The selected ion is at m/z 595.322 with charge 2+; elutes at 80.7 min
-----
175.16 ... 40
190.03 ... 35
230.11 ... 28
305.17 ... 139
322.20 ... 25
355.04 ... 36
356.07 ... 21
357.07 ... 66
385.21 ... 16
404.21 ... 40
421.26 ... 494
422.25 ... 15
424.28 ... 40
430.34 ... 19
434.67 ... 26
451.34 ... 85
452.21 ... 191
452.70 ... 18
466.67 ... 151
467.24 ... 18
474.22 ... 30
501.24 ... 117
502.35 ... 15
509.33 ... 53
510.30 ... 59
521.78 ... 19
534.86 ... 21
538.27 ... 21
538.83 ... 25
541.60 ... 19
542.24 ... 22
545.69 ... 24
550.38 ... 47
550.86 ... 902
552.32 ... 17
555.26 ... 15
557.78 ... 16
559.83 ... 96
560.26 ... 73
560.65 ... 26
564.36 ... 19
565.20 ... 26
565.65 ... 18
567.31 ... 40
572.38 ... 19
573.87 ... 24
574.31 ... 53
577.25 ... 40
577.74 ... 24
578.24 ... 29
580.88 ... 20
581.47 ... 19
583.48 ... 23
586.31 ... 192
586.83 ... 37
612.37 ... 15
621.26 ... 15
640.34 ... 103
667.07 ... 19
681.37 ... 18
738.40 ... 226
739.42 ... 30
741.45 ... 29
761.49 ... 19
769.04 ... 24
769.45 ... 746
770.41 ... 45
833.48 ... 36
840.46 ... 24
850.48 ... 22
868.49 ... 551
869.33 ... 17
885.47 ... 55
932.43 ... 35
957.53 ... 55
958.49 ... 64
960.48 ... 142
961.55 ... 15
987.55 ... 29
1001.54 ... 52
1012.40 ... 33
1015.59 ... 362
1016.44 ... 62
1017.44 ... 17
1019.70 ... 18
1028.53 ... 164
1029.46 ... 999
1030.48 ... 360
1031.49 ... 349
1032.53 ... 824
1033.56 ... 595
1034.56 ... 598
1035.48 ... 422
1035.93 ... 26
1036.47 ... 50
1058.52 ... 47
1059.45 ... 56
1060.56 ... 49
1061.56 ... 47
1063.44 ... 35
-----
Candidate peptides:
  [TMTpro]-FGMEVFR [99%]
Modified residues: a TMTpro tag on the N-terminus; Formula: C49[13C]7H85N11[15N]2O13S; Theoretical neutral mass: 1188.6286 Da; Intensity explained: 31%; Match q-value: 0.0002; Source protein: NADH-quinone oxidoreductase subunit B (nuoB, A0ABY3WDN0); Protein positions: 55-61; Organism: Streptomyces formicae; Neutral mass: 1188.629 Da; Order taken from the database: none
Peak annotations:
175.16 y(1)+
305.17 y(2)-NH3+
322.20 y(2)+
404.21 y(3)-NH3+
421.26 y(3)+
422.25 y(3)+ iso1
424.28 a(1)+
452.21 b(1)+
509.33 b(2)+
550.38 y(4)+
586.31 prec-H2O++
640.34 b(3)+
738.40 y(6)+
739.42 y(6)+ iso1
741.45 a(4)+
769.45 b(4)+
770.41 b(4)+ iso1
840.46 a(5)+
850.48 b(5)-H2O+
868.49 b(5)+
869.33 b(5)+ iso1
987.55 a(6)+
1015.59 b(6)+
1016.44 b(6)+ iso1

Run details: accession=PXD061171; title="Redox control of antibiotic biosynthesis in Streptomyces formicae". The sample was obtained from Streptomyces formicae. Sample details: material: whole-cell biomass; medium: SFM agar; time: 5 days growth. enzyme=trypsin. The mass spectrometer used was Orbitrap Eclipse, with CID as the fragmentation method. Low-resolution MS/MS; allow 0.5 m/z on fragment masses.